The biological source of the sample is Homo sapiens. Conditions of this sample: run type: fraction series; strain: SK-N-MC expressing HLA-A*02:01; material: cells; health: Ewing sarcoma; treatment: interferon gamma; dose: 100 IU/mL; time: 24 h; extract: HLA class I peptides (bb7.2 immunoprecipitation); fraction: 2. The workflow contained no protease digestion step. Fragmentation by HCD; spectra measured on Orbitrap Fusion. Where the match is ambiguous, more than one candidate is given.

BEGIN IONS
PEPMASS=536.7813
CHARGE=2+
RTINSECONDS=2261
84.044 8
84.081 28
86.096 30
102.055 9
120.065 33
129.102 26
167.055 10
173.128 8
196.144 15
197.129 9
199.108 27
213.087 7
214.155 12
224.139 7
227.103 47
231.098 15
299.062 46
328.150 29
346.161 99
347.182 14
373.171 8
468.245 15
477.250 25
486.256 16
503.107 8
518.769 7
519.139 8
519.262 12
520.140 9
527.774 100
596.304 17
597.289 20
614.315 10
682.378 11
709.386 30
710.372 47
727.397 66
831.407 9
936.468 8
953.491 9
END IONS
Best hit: QIKEDIPET
Reliability: 0.99
PTMs: none
Molecular formula: C46H77N11O18
Mass error: +3.0 ppm
Intensity explained: 79%
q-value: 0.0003
From protein: N-myc-interactor (NMI, Q13287)
Protein positions: 59-67
Taxon: Homo sapiens
Measured neutral mass: 1071.548 Da
Fragment matches:
84.044,immonium E-H2O
84.081,immonium K-NH3
86.096,immonium L/I
102.055,y1-H2O
120.065,y1
199.108,int(PE-CO)
214.155,a2
224.139,b2-H2O
227.103,int(PE)
231.098,y2-H2O
328.150,y3-H2O
346.161,y3
373.171,int(KED)
468.245,b8-H2O²⁺
477.250,b8²⁺
486.256,int(IKED)
527.774,p-H2O²⁺
596.304,b5-H2O
597.289,b5-NH3
614.315,b5
709.386,b6-H2O
710.372,b6-NH3
727.397,b6
831.407,y7
936.468,b8-NH3
953.491,b8